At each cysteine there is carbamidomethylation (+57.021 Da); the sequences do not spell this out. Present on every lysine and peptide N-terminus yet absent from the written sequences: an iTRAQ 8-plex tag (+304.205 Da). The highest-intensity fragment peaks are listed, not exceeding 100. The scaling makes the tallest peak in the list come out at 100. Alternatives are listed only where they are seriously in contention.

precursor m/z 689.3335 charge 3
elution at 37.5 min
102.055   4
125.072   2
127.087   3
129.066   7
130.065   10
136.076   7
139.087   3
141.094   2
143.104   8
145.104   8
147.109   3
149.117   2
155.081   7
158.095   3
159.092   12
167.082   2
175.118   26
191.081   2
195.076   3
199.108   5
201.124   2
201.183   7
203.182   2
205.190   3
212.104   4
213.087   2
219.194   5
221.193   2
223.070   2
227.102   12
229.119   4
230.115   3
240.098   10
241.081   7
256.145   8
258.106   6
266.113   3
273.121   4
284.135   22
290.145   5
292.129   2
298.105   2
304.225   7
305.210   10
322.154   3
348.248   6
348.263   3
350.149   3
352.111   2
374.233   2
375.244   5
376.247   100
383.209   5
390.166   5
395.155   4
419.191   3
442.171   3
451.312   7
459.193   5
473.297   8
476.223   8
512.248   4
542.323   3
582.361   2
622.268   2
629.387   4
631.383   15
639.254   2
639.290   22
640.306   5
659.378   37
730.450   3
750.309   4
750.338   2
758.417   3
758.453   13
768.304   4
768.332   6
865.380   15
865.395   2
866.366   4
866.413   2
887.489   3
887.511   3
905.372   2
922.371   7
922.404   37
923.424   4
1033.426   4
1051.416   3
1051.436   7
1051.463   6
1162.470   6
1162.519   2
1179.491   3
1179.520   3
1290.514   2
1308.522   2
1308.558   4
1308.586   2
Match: APWVEQEGPEYWDR
Probability correct: 0.99
Mods: only the fixed ones
Elemental formula: C88[13C]7H132N23[15N]O28
Calculated monoisotopic mass: 2064.9848 Da
Error: -3.0 ppm
Explained intensity: 67%
Backbone bonds with an ion: 13 of 13
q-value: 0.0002
Observed mass: 2064.979 Da
Peak identities:
ion	m/z
b1	376.247
b3	659.378
y7	922.404
y1	175.118
y4	639.290
y6	865.380
a3	631.383
b4	758.453
PE internal	227.102
imm. W	159.092
whole tag	305.210
EQ-H2O internal	240.098
b2	473.297
y3	476.223
y8	1051.436
imm. Y	136.076
GP internal	155.081
y5	768.332
a1	348.248
y9-NH3	1162.470
EQ internal	258.106
PWV internal	383.209
y2	290.145
PEY internal	390.166
y3-NH3	459.193
PE-CO internal	199.108
PWVEQ internal	640.306
y10	1308.558
VE internal	229.119
y8-H2O	1033.426
y2-NH3	273.121
PWVE internal	512.248
y5-H2O	750.309
imm. E	102.055
b5	887.489
GP-CO internal	127.087
YW internal	350.149
YW-CO internal	322.154
y1-NH3	158.095
a4	730.450
y9	1179.520
VE-CO internal	201.124
y4-NH3	622.268
y10-H2O	1290.514
y7-NH3	905.372

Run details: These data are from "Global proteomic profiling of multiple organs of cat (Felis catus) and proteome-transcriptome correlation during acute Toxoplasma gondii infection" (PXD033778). The sample comes from Felis catus. The sample: time: 7 days post-infection. Enzymatic digestion was performed using trypsin. Data were collected on TripleTOF 5600.